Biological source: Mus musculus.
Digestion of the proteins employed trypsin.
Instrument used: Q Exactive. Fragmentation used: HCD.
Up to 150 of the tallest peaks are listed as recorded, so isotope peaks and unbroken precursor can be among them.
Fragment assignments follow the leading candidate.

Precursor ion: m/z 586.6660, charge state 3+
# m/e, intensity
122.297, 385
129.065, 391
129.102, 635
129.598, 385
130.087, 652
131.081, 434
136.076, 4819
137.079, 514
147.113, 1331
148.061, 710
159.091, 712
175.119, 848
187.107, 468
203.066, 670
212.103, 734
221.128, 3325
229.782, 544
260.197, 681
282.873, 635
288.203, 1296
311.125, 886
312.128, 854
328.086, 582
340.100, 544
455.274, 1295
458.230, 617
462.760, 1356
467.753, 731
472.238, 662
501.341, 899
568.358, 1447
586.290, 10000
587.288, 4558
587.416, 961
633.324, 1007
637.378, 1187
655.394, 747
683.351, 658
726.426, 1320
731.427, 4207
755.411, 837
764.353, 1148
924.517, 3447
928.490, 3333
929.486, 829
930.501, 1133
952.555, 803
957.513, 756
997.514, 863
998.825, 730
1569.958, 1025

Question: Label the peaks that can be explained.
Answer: 129.10 [y(1)-H2O] | 130.09 [y(1)-NH3] | 147.11 [y(1)] | 260.20 [y(2)] | 455.27 [b(4)] | 472.24 [int. TEQI] | 501.34 [y(4)] | 568.36 [b(5)] | 637.38 [b(6)-H2O] | 655.39 [b(6)] | 726.43 [b(7)] | 731.43 [y(6)] | 928.49 [b(9)] | 929.49 [b(9) M+1]

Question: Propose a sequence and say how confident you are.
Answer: RLQGLSASDVTEQIIK
Estimated confidence: secure, 99%

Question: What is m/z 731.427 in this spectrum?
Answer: The peak at m/z 731.427 is y(6): the last 6 residues (TEQIIK), charge 1+.